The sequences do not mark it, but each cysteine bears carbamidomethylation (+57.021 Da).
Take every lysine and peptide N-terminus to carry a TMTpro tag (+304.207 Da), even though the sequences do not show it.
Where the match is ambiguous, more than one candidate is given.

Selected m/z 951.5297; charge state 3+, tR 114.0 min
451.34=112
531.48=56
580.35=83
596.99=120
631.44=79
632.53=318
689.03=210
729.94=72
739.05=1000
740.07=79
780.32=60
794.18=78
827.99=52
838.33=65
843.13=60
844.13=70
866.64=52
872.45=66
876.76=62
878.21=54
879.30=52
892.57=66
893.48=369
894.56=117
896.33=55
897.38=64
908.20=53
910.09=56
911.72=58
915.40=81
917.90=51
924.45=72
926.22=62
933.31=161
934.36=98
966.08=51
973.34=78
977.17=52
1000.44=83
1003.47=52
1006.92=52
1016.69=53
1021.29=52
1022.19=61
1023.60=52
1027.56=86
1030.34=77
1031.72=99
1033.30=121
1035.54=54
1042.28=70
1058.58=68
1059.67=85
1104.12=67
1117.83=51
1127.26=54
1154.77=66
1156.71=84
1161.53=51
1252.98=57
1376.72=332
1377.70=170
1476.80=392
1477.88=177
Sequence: ICMAIPAMAIPPLIM[+15.9949]DTLEK
Match confidence: 0.90
Modified residues: oxidation on M15
Elemental formula: C115[13C]14H220N24[15N]4O34S4
Calculated monoisotopic mass: 2851.5581 Da
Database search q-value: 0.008
Protein match: Sideroflexin-3 (SFXN3, Q9BWM7)
Position in protein: 233-252
Protein's organism: Homo sapiens
Residues the ladder does not order: I1-A4, P6-M8, P11-L18
Identified fragments:
451.34=112 <y(1)+>
531.48=56 <?>
580.35=83 <y(2)+>
596.99=120 <b(8)++>
631.44=79 <?>
632.53=318 <b(9)++>
689.03=210 <b(10)++>
729.94=72 <y(10)-H2O++>
739.05=1000 <y(10)++>
740.07=79 <?>
780.32=60 <b(4)+>
794.18=78 <?>
827.99=52 <?>
838.33=65 <?>
843.13=60 <?>
844.13=70 <?>
866.64=52 <?>
872.45=66 <?>
876.76=62 <?>
878.21=54 <?>
879.30=52 <?>
892.57=66 <y(5)-NH3+>
893.48=369 <b(5)+>
894.56=117 <b(5)+ isotope>
896.33=55 <?>
897.38=64 <?>
908.20=53 <?>
910.09=56 <?>
911.72=58 <?>
915.40=81 <?>
917.90=51 <?>
924.45=72 <?>
926.22=62 <?>
933.31=161 <?>
934.36=98 <?>
966.08=51 <?>
973.34=78 <?>
977.17=52 <?>
1000.44=83 <?>
1003.47=52 <?>
1006.92=52 <?>
1016.69=53 <?>
1021.29=52 <?>
1022.19=61 <?>
1023.60=52 <?>
1027.56=86 <?>
1030.34=77 <?>
1031.72=99 <?>
1033.30=121 <?>
1035.54=54 <?>
1042.28=70 <?>
1058.58=68 <?>
1059.67=85 <?>
1104.12=67 <?>
1117.83=51 <?>
1127.26=54 <?>
1154.77=66 <?>
1156.71=84 <?>
1161.53=51 <?>
1252.98=57 <?>
1376.72=332 <b(10)+>
1377.70=170 <b(10)+ isotope>
1476.80=392 <y(10)+>
1477.88=177 <y(10)+ isotope>

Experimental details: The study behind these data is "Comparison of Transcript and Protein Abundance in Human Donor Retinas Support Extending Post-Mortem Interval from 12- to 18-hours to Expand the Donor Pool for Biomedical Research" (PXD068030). The sample derives from Homo sapiens. Digestion enzyme: trypsin. Spectra from Orbitrap Eclipse, fragmentation method CID. Fragments were measured at unit resolution, so match them within 0.5 m/z.